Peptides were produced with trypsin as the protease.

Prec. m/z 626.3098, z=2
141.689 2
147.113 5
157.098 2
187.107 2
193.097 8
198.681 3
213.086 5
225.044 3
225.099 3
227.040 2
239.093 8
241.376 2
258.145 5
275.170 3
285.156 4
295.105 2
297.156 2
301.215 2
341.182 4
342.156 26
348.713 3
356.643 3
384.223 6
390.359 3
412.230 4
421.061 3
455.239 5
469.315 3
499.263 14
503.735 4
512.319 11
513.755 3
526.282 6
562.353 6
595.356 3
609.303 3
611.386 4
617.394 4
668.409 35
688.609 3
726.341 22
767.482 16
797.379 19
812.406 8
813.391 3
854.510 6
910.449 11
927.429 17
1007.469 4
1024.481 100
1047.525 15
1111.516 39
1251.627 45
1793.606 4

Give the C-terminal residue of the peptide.
K = lysine.

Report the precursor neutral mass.
It comes to 1250.605 Da, via (m/z − 1.00728) × 2.

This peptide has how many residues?
A total of 11 residues.

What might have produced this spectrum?
GFHLAPSHEEK
Probability correct: 99%

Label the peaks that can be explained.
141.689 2 unassigned
147.113 5 y1+
157.098 2 unassigned
187.107 2 unassigned
193.097 8 unassigned
198.681 3 unassigned
213.086 5 unassigned
225.044 3 unassigned
225.099 3 unassigned
227.040 2 unassigned
239.093 8 unassigned
241.376 2 unassigned
258.145 5 y2-H2O+
275.170 3 unassigned
285.156 4 unassigned
295.105 2 unassigned
297.156 2 unassigned
301.215 2 unassigned
341.182 4 unassigned
342.156 26 b3+
348.713 3 unassigned
356.643 3 unassigned
384.223 6 unassigned
390.359 3 unassigned
412.230 4 unassigned
421.061 3 unassigned
455.239 5 b4+
469.315 3 unassigned
499.263 14 unassigned
503.735 4 unassigned
512.319 11 unassigned
513.755 3 unassigned
526.282 6 b5+
562.353 6 unassigned
595.356 3 unassigned
609.303 3 unassigned
611.386 4 unassigned
617.394 4 unassigned
668.409 35 unassigned
688.609 3 unassigned
726.341 22 y6+
767.482 16 unassigned
797.379 19 y7+
812.406 8 unassigned
813.391 3 unassigned
854.510 6 unassigned
910.449 11 y8+
927.429 17 unassigned
1007.469 4 unassigned
1024.481 100 unassigned
1047.525 15 y9+
1111.516 39 unassigned
1251.627 45 unassigned
1793.606 4 unassigned

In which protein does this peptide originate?
Flagellar protein (F7218_05810, A0A7K1P1M1, Helicobacter pylori), residues 144 to 154.

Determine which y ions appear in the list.
y1, y6, y7, y8 and y9.